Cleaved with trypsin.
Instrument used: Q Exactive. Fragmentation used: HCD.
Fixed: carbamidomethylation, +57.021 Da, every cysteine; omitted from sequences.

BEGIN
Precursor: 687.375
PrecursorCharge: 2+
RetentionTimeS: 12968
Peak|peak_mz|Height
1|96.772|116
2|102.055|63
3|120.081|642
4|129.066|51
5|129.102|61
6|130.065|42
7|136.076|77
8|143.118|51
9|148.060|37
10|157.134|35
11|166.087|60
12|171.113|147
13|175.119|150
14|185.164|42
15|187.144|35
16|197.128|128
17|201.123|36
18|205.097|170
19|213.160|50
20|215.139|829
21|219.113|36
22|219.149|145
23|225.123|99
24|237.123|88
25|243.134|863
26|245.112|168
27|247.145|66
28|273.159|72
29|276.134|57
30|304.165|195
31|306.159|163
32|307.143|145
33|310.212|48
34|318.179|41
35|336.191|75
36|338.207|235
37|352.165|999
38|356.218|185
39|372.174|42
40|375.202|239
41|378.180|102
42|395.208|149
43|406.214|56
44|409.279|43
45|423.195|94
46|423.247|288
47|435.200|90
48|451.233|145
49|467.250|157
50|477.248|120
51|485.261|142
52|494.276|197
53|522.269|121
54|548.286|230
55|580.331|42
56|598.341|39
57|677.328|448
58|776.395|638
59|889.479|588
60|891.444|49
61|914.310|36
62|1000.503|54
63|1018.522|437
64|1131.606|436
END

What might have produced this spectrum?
{"EILELVELEMR": 0.99}

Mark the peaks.
243.134  b2
215.139  a2
776.395  y6
889.479  y7
677.328  y5
1018.522  y8
1131.606  y9
338.207  b3-H2O
548.286  y4
356.218  b3
306.159  y2
467.250  b4-H2O
175.119  y1
485.261  b4
225.123  b2-H2O
435.200  y3
102.055  a1
1000.503  y8-H2O
213.160  internal LV
580.331  b5-H2O
372.174  internal ELE
185.164  internal LV-CO
598.341  b5

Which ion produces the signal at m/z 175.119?
The m/z 175.119 peak is y1, meaning the last residue (R), charge 1+.

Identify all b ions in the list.
b2, b3, b4 and b5.

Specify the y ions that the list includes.
y1, y2, y3, y4, y5, y6, y7, y8 and y9.

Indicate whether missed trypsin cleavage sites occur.
Missed sites: 0.